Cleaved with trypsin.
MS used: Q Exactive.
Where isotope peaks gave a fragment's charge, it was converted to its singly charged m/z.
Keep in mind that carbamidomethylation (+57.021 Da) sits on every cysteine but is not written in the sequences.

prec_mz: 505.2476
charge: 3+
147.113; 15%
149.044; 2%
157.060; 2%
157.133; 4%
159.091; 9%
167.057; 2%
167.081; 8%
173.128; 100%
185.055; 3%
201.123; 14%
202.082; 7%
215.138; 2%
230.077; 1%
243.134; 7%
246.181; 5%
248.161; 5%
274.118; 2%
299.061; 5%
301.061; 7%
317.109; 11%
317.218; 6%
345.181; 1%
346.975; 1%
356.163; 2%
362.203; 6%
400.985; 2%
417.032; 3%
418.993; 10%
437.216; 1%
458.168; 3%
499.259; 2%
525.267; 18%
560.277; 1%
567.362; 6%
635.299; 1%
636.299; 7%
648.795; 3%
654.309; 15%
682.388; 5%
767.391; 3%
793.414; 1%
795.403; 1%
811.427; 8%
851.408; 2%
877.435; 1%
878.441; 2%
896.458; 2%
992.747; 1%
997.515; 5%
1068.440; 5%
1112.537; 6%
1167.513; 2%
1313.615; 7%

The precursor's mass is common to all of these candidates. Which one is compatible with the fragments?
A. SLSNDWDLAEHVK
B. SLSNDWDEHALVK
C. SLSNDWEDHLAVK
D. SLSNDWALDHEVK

C (SLSNDWEDHLAVK).

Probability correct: 0.99
Ions assigned: [(147.113, "y1+"), (159.091, "imm. W"), (173.128, "a2+"), (201.123, "b2+"), (202.082, "int. SN"), (230.077, "int. ND"), (246.181, "y2+"), (317.109, "int. SND"), (317.218, "y3+"), (437.216, "int. DHLA"), (499.259, "y8++"), (567.362, "y5+"), (648.795, "y11-NH3++"), (682.388, "y6+"), (793.414, "y7-H2O+"), (811.427, "y7+"), (997.515, "y8+"), (1112.537, "y9+"), (1313.615, "y11+")]